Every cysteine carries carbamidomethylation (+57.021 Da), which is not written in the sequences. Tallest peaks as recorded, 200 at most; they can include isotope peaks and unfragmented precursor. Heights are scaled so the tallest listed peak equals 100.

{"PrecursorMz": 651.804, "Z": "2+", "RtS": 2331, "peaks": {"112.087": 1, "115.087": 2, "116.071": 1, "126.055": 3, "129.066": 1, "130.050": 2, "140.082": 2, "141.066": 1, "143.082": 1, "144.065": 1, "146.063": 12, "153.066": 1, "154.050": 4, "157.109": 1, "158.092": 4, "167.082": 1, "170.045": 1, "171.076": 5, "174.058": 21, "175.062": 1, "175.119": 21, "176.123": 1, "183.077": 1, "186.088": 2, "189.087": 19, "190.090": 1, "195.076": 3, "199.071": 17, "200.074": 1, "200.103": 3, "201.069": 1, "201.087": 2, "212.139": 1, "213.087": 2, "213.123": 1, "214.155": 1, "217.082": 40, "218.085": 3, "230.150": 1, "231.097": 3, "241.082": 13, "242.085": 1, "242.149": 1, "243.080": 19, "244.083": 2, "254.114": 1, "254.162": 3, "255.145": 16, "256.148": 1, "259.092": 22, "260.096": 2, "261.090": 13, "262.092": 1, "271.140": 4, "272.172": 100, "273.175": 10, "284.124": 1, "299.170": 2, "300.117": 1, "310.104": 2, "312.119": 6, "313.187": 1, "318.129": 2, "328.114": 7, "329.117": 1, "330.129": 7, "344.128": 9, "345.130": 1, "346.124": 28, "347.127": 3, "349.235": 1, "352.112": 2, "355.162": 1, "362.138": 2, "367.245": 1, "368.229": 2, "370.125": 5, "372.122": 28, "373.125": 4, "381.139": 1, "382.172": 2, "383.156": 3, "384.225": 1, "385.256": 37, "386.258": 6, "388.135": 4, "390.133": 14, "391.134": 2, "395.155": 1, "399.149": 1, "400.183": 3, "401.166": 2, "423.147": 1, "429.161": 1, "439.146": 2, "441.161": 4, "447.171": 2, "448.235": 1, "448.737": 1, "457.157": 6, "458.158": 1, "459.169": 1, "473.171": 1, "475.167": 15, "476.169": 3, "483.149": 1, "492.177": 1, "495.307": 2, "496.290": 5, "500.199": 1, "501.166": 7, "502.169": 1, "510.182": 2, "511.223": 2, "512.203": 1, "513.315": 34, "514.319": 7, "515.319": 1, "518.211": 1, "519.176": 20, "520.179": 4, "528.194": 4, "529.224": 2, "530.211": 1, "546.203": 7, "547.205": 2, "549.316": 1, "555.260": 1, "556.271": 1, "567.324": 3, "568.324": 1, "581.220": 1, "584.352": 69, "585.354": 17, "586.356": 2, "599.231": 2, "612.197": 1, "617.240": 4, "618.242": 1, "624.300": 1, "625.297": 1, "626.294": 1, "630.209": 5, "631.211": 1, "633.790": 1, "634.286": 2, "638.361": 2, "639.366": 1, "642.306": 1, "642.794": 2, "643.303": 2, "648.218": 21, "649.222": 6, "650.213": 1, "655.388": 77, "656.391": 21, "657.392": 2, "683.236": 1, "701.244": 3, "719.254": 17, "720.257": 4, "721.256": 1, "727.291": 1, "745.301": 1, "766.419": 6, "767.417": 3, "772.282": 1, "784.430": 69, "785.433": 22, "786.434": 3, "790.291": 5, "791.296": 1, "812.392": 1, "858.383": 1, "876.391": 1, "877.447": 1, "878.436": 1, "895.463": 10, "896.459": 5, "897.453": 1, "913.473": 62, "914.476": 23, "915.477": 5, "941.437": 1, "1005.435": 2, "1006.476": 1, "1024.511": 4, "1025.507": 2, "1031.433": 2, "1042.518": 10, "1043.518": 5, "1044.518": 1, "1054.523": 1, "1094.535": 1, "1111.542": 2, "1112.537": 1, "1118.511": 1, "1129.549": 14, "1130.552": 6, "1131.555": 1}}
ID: (ac)-MSEEEAAQIPR (0.99)
Theoretical neutral mass: 1301.5922 Da
Bonds covered: 10 of 10
Protein: Perilipin-5 (PLIN5, Q00G26)
Protein positions: 1-11
Taxon: Homo sapiens
Stretches of unproven order: none
Labelled peaks: 175.119 y1, 272.172 y2, 385.256 y3, 513.315 y4, 584.352 y5, 655.388 y6, 784.430 y7, 913.473 y8, 1042.518 y9, 1129.549 y10, 174.058 b1, 261.090 b2, 390.133 b3, 519.176 b4, 648.218 b5, 719.254 b6, 790.291 b7, 1031.433 b9, 157.109 y1-18, 158.092 y1-17, 254.162 y2-18, 255.145 y2-17, 367.245 y3-18, 368.229 y3-17, 495.307 y4-18, 496.290 y4-17, 567.324 y5-17, 638.361 y6-17, 766.419 y7-18, 895.463 y8-18, 448.235 y8-18(2+), 1024.511 y9-18, 1111.542 y10-18, 556.271 y10-18(2+), 243.080 b2-18, 372.122 b3-18, 501.166 b4-18, 630.209 b5-18, 701.244 b6-18, 772.282 b7-18, 146.063 a1, 362.138 a3, 642.794 parent-18(2+), 115.087 internal AA-28, 143.082 internal AA, 183.077 internal EA-18, 189.087 internal SE-28, 199.071 internal SE-18, 200.103 internal AQ, 201.087 internal EA, 214.155 internal QI-28, 217.082 internal SE, 231.097 internal EE-28, 241.082 internal EE-18, 242.149 internal QI, 259.092 internal EE, 271.140 internal AAQ, 312.119 internal EEA-18, 313.187 internal AQI, 328.114 internal SEE-18, 330.129 internal EEA, 346.124 internal SEE, 370.125 internal EEE-18, 384.225 internal AAQI, 388.135 internal EEE, 400.183 internal EAAQ, 401.166 internal EEAA, 459.169 internal EEEA, 475.167 internal SEEE, 112.087 immonium R-17, 175.062 b1 isotope, 176.123 y1 isotope, 190.090 internal SE-28 isotope, 200.074 internal SE-18 isotope, 218.085 internal SE isotope, 242.085 internal EE-18 isotope, 244.083 b2-18 isotope, 256.148 y2-17 isotope, 260.096 internal EE isotope, 262.092 b2 isotope, 273.175 y2 isotope, 329.117 internal SEE-18 isotope, 347.127 internal SEE isotope, 373.125 b3-18 isotope, 386.258 y3 isotope, 391.134 b3 isotope, 448.737 y8-18(2+) isotope, 476.169 internal SEEE isotope, 502.169 b4-18 isotope, 514.319 y4 isotope, 515.319 y4 2nd isotope, 520.179 b4 isotope, 568.324 y5-17 isotope, 585.354 y5 isotope, 586.356 y5 2nd isotope, 631.211 b5-18 isotope, 639.366 y6-17 isotope, 649.222 b5 isotope, 656.391 y6 isotope, 657.392 y6 2nd isotope, 720.257 b6 isotope, 721.256 b6 2nd isotope, 767.417 y7-18 isotope, 785.433 y7 isotope, 786.434 y7 2nd isotope, 791.296 b7 isotope, 896.459 y8-18 isotope, 914.476 y8 isotope, 915.477 y8 2nd isotope, 1025.507 y9-18 isotope, 1043.518 y9 isotope, 1044.518 y9 2nd isotope, 1112.537 y10-18 isotope, 1130.552 y10 isotope, 1131.555 y10 2nd isotope

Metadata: In terms of species, the sample is from Homo sapiens. The protein sample was treated with trypsin for digestion. Fragmentation = HCD.